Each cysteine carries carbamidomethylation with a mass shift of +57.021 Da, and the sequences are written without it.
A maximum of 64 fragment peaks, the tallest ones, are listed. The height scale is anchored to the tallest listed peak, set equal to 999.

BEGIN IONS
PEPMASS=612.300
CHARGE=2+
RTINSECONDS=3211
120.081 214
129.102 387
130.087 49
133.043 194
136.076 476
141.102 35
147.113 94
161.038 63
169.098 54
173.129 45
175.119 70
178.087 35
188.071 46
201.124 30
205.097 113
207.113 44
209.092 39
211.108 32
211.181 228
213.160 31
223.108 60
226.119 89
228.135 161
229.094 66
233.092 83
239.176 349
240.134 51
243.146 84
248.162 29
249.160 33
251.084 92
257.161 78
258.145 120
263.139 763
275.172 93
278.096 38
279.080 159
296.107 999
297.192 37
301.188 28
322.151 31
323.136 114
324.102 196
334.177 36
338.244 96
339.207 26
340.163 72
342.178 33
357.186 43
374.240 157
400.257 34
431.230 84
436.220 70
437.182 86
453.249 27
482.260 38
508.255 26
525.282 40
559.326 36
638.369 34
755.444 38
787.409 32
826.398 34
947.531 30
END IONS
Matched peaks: 120.081 (F immonium), 133.043 (a1), 136.076 (Y immonium), 141.102 (internal PA-CO), 169.098 (internal PA), 228.135 (internal LN), 229.094 (internal NN), 243.146 (internal NK), 263.139 (y2), 296.107 (a2), 297.192 (internal KPA), 324.102 (b2), 334.177 (y3), 342.178 (internal LNN), 357.186 (internal NNK), 431.230 (y4), 437.182 (b3), 559.326 (y5), 787.409 (y7)
Rank 1: CYLNNKPAPF
Certainty: 98%
Runners-up: -
Intensity explained: 51%
Bond coverage: 6 of 9
From protein: V-type ATPase, K subunit (atpK, Q73M31)
Location: 37-46
Organism: Treponema denticola
Termini: one end was not made by the enzyme
Order not shown by the fragments: C1-Y2, P9-F10

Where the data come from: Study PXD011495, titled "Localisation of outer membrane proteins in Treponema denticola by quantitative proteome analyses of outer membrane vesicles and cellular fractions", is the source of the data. Derived from Treponema denticola ATCC 35405. The sample: strain: ATCC 35405. Digestion enzyme: trypsin. Peptides were fragmented with HCD and the spectra were recorded on Q Exactive.